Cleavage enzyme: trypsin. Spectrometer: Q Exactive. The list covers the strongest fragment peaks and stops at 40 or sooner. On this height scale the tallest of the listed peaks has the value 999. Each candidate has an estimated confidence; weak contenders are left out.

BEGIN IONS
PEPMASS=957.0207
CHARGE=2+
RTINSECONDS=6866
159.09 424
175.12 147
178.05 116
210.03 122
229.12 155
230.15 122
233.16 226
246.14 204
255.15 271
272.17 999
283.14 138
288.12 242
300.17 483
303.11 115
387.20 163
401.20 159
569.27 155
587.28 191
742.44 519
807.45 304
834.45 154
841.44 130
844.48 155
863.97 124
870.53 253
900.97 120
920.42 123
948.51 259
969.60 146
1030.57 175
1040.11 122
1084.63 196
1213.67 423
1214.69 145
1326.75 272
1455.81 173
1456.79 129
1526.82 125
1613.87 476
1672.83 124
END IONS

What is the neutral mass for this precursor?
1912.027 Da, found by subtracting 1.00728 from the m/z and multiplying the difference by 2.

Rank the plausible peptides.
WLSAEIEDVKPAKTVNI (confidence 0.99)

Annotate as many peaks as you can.
159.09 (Imm-W); 229.12 (y2-NH3); 230.15 (int KT); 246.14 (y2); 272.17 (a2); 288.12 (int SAE); 300.17 (b2); 387.20 (b3); 401.20 (int LSAE); 569.27 (b5-H2O); 587.28 (b5); 742.44 (y7); 807.45 (y15++); 834.45 (b15++); 863.97 (y16++); 870.53 (y8); 948.51 (precursor-NH3++); 969.60 (y9); 1084.63 (y10); 1213.67 (y11); 1326.75 (y12); 1455.81 (y13); 1526.82 (y14); 1613.87 (y15)

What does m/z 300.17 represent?
The ion b2 gives the peak at m/z 300.17; it corresponds to the first 2 residues (WL), charge 1+.

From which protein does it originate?
NADH dehydrogenase [ubiquinone] 1 alpha subcomplex subunit 9, mitochondrial (NDUFA9, Q16795, Homo sapiens), residues 361 to 377.